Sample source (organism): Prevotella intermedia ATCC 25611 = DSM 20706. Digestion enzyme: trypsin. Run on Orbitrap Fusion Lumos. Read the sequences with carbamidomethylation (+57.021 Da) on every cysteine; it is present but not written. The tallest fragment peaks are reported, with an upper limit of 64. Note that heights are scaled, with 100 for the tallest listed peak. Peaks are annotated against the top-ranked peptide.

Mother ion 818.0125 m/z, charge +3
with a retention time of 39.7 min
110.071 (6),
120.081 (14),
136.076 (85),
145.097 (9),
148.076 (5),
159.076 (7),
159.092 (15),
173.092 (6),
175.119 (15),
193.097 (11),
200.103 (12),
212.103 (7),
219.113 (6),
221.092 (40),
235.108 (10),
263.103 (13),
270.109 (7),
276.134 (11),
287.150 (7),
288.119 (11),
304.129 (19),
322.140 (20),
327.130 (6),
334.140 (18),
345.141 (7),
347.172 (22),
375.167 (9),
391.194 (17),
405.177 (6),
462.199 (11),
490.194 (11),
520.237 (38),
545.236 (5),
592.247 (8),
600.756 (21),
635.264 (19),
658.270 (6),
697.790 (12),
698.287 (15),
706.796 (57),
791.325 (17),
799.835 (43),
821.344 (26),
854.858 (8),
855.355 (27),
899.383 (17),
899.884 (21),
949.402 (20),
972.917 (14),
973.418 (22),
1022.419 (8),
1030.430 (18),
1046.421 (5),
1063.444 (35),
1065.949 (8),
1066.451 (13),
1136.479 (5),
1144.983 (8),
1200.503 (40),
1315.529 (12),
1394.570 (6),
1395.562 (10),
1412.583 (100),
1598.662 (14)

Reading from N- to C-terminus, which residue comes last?
R, that is, arginine.

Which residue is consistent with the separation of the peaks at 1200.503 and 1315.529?
Between the peaks lies a gap of 115.026, matching aspartate (D), for which the residue mass is 115.027.

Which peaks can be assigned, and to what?
y1 +R at 175.119; y3 +SE at 391.194; y4 +E at 520.237; y5 +D at 635.264; y6 +W at 821.344; y7 +Q at 949.402; y8 +N at 1063.444; y9 +H at 1200.503; y9(2+) at 600.756; y10 +D at 1315.529; y10(2+) at 658.270; y11 +P at 1412.583; y11(2+) at 706.796; y12 +W at 1598.662; y12(2+) at 799.835; y14(2+) +AQ at 899.383; y15(2+) +F at 972.917; y16(2+) +D at 1030.430; y17(2+) +A at 1065.949; y19(2+) +GT at 1144.983; b2 +YG at 221.092; b3 +T at 322.140; y8-NH3 at 1046.421; y9-NH3(2+) at 592.247; y11-H2O at 1394.570; y11-NH3 at 1395.562; y11-H2O(2+) at 697.790; y11-NH3(2+) at 698.287; y12-NH3(2+) at 791.325; y13-H2O(2+) at 854.858; y13-NH3(2+) at 855.355; y19-NH3(2+) at 1136.479; b3-H2O at 304.129; b4-H2O at 375.167; b5-H2O at 490.194; a2 at 193.097; internal TA-CO at 145.097; internal GT at 159.076; internal TA at 173.092; internal AQ at 200.103; internal FA at 219.113; internal DF-CO at 235.108; internal DF at 263.103; internal TAD-H2O at 270.109; internal TAD at 288.119; internal ADF at 334.140; internal GTAD at 345.141; internal FAQ at 347.172; internal ADFA at 405.177; internal DFAQ at 462.199; imm. H at 110.071; imm. F at 120.081; imm. Y at 136.076; imm. W at 159.092; y14(2+) M+1 at 899.884; y15(2+) M+1 at 973.418; y17(2+) M+1 at 1066.451

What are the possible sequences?
YGTADFAQWPDHNQWDESER
Match confidence: secure

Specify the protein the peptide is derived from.
4-alpha-glucanotransferase (CTM58_09695, A0A2M8TWR0), residues 399 to 418 (other genes whose proteins hold it: 10).

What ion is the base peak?
The peak at m/z 1412.583 comes from y11, that is, the last 11 residues (PDHNQWDESER), charge 1+.